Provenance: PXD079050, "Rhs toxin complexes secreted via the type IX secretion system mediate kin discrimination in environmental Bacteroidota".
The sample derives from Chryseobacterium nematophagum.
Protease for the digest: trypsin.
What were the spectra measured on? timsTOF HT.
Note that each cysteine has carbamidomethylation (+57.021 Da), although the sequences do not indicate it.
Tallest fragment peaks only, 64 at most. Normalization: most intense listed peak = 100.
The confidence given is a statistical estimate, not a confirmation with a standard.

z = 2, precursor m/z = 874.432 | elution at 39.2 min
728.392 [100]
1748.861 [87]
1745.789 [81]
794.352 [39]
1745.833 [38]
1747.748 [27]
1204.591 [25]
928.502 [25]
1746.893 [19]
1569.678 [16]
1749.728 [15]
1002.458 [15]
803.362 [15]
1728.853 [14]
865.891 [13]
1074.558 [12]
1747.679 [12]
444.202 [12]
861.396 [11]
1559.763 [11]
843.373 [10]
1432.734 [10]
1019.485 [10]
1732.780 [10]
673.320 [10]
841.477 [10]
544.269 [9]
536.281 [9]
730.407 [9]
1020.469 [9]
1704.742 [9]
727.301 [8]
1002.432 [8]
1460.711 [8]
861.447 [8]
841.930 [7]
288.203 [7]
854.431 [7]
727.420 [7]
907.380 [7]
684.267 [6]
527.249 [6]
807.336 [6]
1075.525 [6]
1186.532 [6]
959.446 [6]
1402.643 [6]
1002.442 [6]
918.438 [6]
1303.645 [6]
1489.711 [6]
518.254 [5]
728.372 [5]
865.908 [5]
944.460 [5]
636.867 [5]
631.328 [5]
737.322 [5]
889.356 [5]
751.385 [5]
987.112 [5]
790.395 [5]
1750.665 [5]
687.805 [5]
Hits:
#1 TSQQVEM(ox)SIPIN(deam)DLR	high
Intensity explained: 29% | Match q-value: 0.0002 | Residues the ladder does not order: T1-S2, P10-I11, N12-D13, L14-R15
Labelled peaks:
728.392 → y6
1204.591 → y10
928.502 → y8
1002.458 → b9-H2O
1559.763 → y13
673.320 → b6
841.477 → y7
544.269 → b5
1020.469 → b9
288.203 → y2
907.380 → b8
527.249 → b5-NH3
1075.525 → y9
1303.645 → y11
518.254 → y4
865.908 → precursor-NH3^2
889.356 → b8-H2O